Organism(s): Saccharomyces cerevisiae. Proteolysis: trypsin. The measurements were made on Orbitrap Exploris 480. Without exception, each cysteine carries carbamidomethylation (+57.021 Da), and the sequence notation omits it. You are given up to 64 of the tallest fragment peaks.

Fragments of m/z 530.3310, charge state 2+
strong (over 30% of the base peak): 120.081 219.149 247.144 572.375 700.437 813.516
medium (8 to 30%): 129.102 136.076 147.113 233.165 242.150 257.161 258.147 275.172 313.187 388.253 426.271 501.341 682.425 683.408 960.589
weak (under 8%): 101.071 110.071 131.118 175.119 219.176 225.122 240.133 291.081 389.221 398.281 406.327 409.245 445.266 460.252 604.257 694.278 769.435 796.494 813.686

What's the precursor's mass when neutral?
(m/z − 1.00728) × 2 = 1058.647 Da.

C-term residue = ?
The residue is lysine (K).

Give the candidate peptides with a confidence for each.
VFIQALLQK (confidence 0.99)

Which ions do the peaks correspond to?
{"219.149": "a(2)", "120.081": "immonium F", "813.516": "y(7)", "247.144": "b(2)", "700.437": "y(6)", "572.375": "y(5)", "683.408": "y(6)-NH3", "313.187": "int IQA", "388.253": "y(3)", "275.172": "y(2)", "960.589": "y(8)", "426.271": "int IQAL", "242.150": "int IQ", "501.341": "y(4)", "257.161": "y(2)-H2O", "258.147": "y(2)-NH3", "147.113": "y(1)", "129.102": "y(1)-H2O", "389.221": "int FIQ", "101.071": "immonium Q", "796.494": "y(7)-NH3", "460.252": "int FIQA"}

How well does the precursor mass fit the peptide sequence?
Calculated m/z: 530.3317; error: -1.3 ppm.